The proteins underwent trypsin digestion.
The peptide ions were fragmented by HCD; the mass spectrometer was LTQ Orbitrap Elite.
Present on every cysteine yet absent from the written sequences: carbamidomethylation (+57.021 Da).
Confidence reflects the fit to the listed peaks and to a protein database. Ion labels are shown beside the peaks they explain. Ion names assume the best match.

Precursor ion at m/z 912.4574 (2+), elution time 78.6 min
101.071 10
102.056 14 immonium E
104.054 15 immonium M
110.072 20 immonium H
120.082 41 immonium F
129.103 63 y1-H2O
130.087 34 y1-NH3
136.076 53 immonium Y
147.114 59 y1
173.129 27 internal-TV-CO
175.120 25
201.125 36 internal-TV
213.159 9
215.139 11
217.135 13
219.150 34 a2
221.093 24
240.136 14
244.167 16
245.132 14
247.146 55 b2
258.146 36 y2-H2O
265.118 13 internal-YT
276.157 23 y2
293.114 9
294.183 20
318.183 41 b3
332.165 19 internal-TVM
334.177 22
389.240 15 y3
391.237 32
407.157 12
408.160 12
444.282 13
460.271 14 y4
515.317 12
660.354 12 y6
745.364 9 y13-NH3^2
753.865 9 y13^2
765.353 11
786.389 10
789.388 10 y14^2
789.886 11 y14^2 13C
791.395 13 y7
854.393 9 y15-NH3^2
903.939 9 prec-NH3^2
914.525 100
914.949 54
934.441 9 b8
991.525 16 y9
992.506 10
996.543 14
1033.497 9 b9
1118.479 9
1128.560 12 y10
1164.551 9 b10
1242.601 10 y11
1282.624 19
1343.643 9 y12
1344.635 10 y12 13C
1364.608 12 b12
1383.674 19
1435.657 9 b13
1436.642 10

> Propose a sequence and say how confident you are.
VFAYTNHTVMAEALEK [firm, 99%]